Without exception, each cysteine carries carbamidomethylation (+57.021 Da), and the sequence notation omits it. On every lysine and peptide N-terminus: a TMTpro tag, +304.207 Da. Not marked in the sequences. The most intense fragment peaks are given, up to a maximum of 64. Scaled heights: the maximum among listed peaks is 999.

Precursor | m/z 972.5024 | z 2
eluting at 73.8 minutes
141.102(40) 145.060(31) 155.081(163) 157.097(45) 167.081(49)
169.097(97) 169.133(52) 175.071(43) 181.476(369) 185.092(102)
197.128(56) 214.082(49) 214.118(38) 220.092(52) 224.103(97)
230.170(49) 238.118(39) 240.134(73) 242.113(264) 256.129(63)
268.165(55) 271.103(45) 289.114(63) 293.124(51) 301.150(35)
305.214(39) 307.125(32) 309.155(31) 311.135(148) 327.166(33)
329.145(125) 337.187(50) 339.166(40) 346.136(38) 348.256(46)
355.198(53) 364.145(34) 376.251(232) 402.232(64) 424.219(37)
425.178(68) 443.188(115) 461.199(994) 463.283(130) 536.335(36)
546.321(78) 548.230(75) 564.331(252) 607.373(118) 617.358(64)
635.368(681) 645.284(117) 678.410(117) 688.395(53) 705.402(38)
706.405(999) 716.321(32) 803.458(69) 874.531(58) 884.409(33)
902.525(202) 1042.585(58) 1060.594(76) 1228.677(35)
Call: ASTAAPVASPAAPSPGSSGG [0.99]
Modified residues: only the fixed ones; Molecular formula: C76[13C]7H135N21[15N]2O30; Observed mass: 1942.990 Da; Termini: one end was not made by the enzyme; Stretches of unproven order: A8-S9, P10-A11, S18-G20
Peak annotations: 141.10: int. AP-CO, 145.06: int. GS, 155.08: int. PG, 157.10: int. SP-CO, 167.08: int. SP-H2O, 169.10: int. AP, 169.13: int. PV-CO, 175.07: int. SS, 185.09: int. SP, 197.13: int. PV, 220.09: y3, 224.10: int. SPG-H2O, 238.12: int. ASP-H2O, 240.13: int. AAP, 242.11: int. SPG, 256.13: int. ASP, 268.17: int. APV, 289.11: y4-H2O, 305.21: cleaved tag, 307.13: y4, 327.17: int. ASPA, 329.15: int. SPGS, 337.19: int. PAAP, 339.17: int. PSPG, 346.14: y5-H2O, 348.26: a1, 355.20: int. PVAS, 364.15: y5, 376.25: b1, 424.22: int. PAAPS, 443.19: y6-H2O, 461.20: y6, 463.28: b2, 536.34: a3, 546.32: b3-H2O, 548.23: y7, 564.33: b3, 607.37: a4, 617.36: b4-H2O, 635.37: b4, 645.28: y8, 678.41: a5, 688.40: b5-H2O, 706.41: b5, 716.32: y9, 803.46: b6, 874.53: a7, 884.41: y11, 902.53: b7, 1042.59: b9-H2O, 1060.59: b9, 1228.68: b11

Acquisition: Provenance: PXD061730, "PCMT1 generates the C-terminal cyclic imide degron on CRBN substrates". Organisms in this study: Homo sapiens and Mus musculus. Sample details: run type: fraction series; material: hippocampus; tmt channels: wild type and Crbn knockout mice (4 each); fraction: 4. The protease used was trypsin. Mass spectrometer Orbitrap Eclipse, fragmentation HCD.